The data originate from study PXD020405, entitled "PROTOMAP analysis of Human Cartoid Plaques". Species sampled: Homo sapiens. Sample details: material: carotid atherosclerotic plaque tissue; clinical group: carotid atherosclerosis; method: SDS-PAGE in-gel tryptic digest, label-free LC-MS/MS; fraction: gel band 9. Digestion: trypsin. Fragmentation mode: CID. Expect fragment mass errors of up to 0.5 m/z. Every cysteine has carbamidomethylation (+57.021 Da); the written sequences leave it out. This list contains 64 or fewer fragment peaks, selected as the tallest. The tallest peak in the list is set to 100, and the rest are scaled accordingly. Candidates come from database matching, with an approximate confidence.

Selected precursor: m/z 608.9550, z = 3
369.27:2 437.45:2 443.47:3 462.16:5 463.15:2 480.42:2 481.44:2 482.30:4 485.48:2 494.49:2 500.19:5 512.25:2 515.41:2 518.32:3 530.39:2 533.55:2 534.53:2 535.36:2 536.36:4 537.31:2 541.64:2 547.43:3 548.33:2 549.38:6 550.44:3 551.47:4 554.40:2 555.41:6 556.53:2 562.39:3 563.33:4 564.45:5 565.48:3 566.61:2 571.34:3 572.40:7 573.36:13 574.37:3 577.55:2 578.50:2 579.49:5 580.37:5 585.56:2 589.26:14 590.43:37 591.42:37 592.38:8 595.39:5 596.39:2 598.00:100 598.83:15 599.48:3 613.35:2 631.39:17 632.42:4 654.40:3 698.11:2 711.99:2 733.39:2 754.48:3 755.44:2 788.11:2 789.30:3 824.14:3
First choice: ISETSLPPDMYE(me)CLR
Match probability: 50%
Next best: ISETSLPPDMYECLR(me) [35%]
Same sequence; the site is what is uncertain.
Species: Homo sapiens
Ions assigned (first sequence):
y4	591.42
y5	754.48
y9^2+	598.00
b5	518.32
b6	631.39
y4-H2O	573.36
y4 M+1	592.38
b6 M+1	632.42
y5 M+1	755.44